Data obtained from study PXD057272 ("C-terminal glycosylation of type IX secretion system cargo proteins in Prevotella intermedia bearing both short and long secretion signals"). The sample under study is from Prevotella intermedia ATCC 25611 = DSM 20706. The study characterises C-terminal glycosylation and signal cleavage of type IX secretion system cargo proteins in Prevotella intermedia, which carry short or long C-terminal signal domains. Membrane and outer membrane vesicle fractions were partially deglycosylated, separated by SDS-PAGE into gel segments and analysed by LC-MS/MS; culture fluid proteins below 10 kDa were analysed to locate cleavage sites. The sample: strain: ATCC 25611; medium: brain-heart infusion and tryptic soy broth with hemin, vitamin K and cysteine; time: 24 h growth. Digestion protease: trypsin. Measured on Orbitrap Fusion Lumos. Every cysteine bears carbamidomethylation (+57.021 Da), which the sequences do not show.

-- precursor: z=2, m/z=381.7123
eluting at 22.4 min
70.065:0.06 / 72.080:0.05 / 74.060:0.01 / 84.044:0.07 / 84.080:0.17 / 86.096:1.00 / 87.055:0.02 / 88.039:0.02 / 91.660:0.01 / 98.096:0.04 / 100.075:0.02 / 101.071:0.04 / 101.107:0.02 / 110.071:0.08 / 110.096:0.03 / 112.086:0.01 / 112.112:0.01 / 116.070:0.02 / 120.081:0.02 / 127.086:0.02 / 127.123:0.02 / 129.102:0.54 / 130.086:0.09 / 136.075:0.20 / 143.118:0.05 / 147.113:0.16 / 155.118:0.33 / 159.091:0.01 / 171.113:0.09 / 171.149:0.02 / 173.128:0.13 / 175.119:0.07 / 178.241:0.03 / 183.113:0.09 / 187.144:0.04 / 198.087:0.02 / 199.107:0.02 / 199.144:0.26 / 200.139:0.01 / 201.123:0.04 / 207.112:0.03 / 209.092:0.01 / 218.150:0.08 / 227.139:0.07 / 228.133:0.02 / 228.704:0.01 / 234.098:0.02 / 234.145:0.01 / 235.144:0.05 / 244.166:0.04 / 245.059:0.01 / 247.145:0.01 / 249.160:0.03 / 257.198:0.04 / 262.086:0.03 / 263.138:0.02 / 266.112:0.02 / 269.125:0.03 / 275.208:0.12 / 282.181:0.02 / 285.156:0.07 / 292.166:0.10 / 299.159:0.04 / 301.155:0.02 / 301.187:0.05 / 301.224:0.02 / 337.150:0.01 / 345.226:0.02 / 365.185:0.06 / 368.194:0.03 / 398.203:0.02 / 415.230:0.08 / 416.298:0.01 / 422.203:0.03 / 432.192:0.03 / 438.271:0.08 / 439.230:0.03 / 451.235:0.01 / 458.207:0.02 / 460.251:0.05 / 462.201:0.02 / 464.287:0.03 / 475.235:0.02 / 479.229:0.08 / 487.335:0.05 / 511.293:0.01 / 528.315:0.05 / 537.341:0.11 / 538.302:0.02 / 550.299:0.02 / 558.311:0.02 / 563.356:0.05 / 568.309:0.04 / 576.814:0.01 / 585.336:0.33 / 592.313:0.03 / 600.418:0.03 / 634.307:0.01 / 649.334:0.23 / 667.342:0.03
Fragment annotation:
m/z 84.080: K-NH3 immonium
m/z 86.096: L/I immonium
m/z 87.055: N immonium
m/z 101.107: K immonium
m/z 129.102: y1-H2O
m/z 130.086: y1-NH3
m/z 143.118: a2
m/z 147.113: y1
m/z 171.113: b2
m/z 200.139: y2-H2O
m/z 201.123: y2-NH3
m/z 218.150: y2
m/z 285.156: int. GLN
m/z 301.187: y3-CH4SO
m/z 365.185: y3
m/z 415.230: y4-CH4SO
m/z 432.192: int. GLNM[Oxidation]
m/z 462.201: y4-NH3
m/z 479.229: y4
m/z 528.315: y5-CH4SO
m/z 585.336: y6-CH4SO
m/z 592.313: y5
m/z 649.334: y6
ID: IGLNM[Oxidation]AK
ID confidence: secure
Modified residues: oxidation on M5
Formula: C32H59N9O10S
Monoisotopic mass: 761.4106 Da
Cleavages seen: 6 of 6
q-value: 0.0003
Residues the ladder does not order: none